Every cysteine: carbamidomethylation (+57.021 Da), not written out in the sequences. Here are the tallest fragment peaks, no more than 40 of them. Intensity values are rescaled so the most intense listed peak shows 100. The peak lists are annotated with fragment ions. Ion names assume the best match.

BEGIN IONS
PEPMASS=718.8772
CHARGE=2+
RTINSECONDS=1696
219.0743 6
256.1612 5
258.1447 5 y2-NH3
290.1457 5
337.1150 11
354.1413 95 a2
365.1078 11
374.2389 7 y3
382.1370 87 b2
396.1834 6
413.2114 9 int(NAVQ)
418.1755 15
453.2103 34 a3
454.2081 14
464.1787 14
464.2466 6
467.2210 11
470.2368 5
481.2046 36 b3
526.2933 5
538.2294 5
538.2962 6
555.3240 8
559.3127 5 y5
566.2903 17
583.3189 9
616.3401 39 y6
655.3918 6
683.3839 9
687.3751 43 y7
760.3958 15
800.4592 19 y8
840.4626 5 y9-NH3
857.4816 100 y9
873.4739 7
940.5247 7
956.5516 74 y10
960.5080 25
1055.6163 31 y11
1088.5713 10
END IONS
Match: W[Dioxidation]YVVGLAGNAVQK (90%)
Modified residues: dioxidation on W1
Molecular formula: C66H101N17O19
Calculated mass: 1435.7460 Da
Matched intensity: 71%
Observed mass: 1435.740 Da
Residues whose order the peaks leave open: W1-Y2, N9-A10, V11-K13

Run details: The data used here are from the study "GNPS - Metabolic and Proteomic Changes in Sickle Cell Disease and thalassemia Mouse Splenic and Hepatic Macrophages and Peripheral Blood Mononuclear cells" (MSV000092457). The specimen is from Mus musculus. Sample details: material: spleen macrophages; health: beta-thalassemia; genotype: Hbbth3/+ (heterozygous beta1/beta2 globin deletion). Enzyme: trypsin. Instrument: timsTOF Pro 2.